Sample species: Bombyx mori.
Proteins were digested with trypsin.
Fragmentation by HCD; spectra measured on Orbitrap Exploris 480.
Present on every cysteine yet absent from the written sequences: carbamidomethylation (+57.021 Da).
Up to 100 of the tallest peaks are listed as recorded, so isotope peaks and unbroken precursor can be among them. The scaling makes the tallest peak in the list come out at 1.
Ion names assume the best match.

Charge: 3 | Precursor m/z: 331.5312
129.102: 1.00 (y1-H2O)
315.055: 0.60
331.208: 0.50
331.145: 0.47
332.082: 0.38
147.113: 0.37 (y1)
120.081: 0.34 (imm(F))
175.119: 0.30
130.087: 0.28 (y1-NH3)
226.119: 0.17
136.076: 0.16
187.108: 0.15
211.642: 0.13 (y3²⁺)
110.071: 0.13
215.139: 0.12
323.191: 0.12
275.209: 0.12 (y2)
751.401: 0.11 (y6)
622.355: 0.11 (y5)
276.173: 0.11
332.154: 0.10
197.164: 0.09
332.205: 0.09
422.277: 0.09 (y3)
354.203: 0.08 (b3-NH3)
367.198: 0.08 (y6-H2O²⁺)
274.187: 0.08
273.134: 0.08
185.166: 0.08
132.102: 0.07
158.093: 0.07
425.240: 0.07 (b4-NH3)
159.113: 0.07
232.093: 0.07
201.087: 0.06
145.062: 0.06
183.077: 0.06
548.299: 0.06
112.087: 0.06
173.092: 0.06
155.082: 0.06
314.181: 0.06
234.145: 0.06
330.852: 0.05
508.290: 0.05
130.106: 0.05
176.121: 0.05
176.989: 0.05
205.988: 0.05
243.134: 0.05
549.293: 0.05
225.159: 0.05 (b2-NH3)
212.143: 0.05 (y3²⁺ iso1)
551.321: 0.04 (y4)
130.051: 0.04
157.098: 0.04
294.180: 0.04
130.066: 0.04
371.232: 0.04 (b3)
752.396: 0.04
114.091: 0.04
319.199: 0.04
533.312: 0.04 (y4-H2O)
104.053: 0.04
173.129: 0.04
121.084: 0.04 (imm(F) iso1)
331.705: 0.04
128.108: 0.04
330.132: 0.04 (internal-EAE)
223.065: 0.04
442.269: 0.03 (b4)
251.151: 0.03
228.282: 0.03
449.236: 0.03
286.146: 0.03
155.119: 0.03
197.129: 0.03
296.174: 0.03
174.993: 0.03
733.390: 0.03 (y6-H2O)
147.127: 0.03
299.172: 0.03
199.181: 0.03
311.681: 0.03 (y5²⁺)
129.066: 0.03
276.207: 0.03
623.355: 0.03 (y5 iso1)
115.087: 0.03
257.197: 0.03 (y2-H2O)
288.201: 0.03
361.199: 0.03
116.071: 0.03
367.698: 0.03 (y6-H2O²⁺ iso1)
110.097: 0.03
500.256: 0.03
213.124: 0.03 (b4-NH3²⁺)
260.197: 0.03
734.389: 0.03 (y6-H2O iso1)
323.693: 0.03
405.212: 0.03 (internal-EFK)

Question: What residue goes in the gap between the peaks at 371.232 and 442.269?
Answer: The gap is 71.037, which matches alanine (A), residue mass 71.037.

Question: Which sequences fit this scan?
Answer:
  KIEAEFKK 99%

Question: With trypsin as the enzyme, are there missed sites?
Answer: Missed cleavage count: 2; located after K1 and K7.